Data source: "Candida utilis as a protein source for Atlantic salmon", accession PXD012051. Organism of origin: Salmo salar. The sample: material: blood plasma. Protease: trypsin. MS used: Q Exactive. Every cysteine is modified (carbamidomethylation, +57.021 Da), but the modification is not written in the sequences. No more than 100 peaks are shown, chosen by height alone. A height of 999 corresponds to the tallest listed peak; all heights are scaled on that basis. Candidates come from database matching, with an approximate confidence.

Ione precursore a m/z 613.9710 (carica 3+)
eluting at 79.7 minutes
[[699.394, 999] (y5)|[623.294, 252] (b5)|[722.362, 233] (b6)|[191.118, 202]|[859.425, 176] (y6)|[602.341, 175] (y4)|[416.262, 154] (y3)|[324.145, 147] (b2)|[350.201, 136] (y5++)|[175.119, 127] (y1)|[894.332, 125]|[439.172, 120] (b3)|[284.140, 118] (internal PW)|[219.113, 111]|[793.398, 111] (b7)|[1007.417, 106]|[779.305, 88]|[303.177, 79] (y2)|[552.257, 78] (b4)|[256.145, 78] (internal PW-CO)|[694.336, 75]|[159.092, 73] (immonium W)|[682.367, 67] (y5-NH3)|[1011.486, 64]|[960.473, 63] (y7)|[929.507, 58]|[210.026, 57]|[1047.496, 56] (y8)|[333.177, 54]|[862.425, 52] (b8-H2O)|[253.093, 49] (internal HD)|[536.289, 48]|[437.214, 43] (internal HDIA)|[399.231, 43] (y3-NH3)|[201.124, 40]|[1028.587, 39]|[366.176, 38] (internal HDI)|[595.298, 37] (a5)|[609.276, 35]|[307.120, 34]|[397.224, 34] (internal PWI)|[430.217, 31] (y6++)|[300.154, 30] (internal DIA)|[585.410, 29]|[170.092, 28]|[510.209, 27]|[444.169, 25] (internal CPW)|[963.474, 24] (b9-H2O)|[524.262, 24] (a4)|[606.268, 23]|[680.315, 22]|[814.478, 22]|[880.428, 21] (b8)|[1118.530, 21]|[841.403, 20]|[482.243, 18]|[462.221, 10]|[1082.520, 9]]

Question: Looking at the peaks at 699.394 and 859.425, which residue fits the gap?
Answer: Delta = 160.031; match: cysteine (C) with carbamidomethylation (residue mass 160.031).

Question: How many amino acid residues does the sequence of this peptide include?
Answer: 15 amino acid residues.

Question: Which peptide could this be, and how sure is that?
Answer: {"WHDIAVASTCPWIQR": 0.99}

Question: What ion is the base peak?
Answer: That peak, m/z 699.394, is y5: the last 5 residues (PWIQR), charge 1+.

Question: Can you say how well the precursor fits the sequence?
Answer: The expected m/z is 613.9702, making the error +1.4 ppm.

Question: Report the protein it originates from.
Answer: Protein AMBP (AMBP, B5XD04), residues 43 to 57.